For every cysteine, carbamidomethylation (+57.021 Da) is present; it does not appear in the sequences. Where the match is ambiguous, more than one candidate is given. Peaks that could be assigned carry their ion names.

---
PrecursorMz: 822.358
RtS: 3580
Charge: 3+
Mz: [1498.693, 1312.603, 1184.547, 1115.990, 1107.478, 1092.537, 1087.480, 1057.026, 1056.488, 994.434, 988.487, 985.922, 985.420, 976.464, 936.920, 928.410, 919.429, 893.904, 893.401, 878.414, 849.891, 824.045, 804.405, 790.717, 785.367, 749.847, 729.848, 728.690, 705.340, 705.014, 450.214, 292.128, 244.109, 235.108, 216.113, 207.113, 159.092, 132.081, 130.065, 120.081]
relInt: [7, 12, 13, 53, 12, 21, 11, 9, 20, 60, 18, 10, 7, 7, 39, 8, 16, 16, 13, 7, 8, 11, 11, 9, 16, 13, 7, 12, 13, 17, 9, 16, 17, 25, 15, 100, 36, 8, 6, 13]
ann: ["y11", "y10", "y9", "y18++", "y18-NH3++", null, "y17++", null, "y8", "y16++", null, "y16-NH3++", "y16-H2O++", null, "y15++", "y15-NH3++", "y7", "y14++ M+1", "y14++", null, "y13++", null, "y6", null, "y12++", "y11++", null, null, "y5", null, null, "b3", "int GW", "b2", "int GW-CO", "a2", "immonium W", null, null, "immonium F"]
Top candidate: SFGWDSSEAWQQHDVQELCR
Certainty: 99%
Other possibilities: -
Chemical formula: C106H149N31O36S | Calculated mass: 2464.0502 Da | Explained intensity: 80% | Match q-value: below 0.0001 | Source protein: Ubiquitin carboxyl-terminal hydrolase 47 (Usp47, Q8BY87) | Position in protein: 259-278 | Neutral mass: 2464.052 Da

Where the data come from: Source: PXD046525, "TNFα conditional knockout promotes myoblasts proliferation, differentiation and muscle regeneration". Sample source (organism): Mus musculus. Recorded for this sample: material: primary myoblasts; genotype: floxed control (Tnf flox); time: 2 days differentiation; extract: cytoplasmic protein fraction. Digested with trypsin. Acquired on Orbitrap Exploris 480 with HCD.